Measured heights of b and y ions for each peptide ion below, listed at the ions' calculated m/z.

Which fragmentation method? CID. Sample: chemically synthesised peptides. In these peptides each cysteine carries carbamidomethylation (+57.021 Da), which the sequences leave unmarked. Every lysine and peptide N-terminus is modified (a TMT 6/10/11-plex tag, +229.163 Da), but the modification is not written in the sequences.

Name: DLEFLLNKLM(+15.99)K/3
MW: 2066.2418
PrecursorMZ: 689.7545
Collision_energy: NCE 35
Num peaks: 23
345.20 38 b(1)
376.28 33 y(1)
458.28 17 b(2)
497.33 14 y(4)(2+)
523.31 21 y(2)
554.35 26 y(5)(2+)
587.32 47 b(3)
610.89 33 y(6)(2+)
636.40 29 y(3)
716.43 53 b(8)(2+)
734.39 21 b(4)
740.97 48 y(8)(2+)
772.98 100 b(9)(2+)
805.49 21 y(9)(2+)
846.49 36 b(10)(2+)
847.48 41 b(5)
862.03 47 y(10)(2+)
960.56 24 b(6)
993.65 3 y(4)
1074.60 10 b(7)
1107.70 5 y(5)
1220.78 5 y(6)
1691.98 2 b(10)

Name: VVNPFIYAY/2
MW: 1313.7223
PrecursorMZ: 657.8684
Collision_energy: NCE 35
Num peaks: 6
253.12 12 y(2)
416.18 44 y(3)
542.35 6 b(3)
786.47 12 b(5)
899.56 100 b(6)
1062.62 25 b(7)

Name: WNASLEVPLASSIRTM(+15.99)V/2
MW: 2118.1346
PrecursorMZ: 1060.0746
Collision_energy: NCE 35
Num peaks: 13
530.29 9 b(2)
601.33 9 b(3)
688.36 18 b(4)
801.45 9 b(5)
877.49 18 b(14)(2+)
930.49 64 b(6)
993.54 9 y(9)
1001.54 27 b(16)(2+)
1029.56 100 b(7)
1090.59 45 y(10)
1189.66 18 y(11)
1318.70 9 y(12)
1518.82 9 y(14)

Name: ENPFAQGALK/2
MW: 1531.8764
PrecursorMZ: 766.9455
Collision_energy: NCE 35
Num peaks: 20
359.21 44 b(1)
376.28 54 y(1)
473.26 72 b(2)
489.36 31 y(2)
530.82 4 y(8)(2+)
560.40 16 y(3)
570.31 14 b(3)
587.84 2 y(9)(2+)
617.42 74 y(4)
717.38 41 b(4)
745.48 36 y(5)
788.41 36 b(5)
816.51 49 y(6)
916.47 47 b(6)
963.58 15 y(7)
973.49 16 b(7)
1044.53 33 b(8)
1060.64 100 y(8)
1157.62 34 b(9)
1174.68 35 y(9)

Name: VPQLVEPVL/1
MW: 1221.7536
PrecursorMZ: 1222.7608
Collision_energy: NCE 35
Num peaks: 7
554.35 7 b(3)
667.43 20 b(4)
766.50 39 b(5)
894.53 32 y(8)
895.55 100 b(6)
992.60 5 b(7)
1091.67 25 b(8)

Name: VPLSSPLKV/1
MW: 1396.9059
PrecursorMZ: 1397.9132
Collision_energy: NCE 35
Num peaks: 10
475.34 3 y(2)
539.38 2 b(3)
626.41 3 b(4)
685.48 20 y(4)
713.44 6 b(5)
772.51 7 y(5)
859.55 6 y(6)
923.58 4 b(7)
1069.68 100 y(8)
1280.83 37 b(8)

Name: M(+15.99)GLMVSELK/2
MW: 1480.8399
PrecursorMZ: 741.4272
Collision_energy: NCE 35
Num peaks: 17
376.28 83 y(1)
377.21 36 b(1)
434.23 16 b(2)
489.36 94 y(2)
547.31 27 b(3)
553.33 4 y(8)(2+)
618.40 31 y(3)
678.35 55 b(4)
705.43 100 y(4)
777.42 32 b(5)
804.50 48 y(5)
864.45 17 b(6)
935.54 66 y(6)
993.49 52 b(7)
1048.63 9 y(7)
1105.65 79 y(8)
1106.58 54 b(8)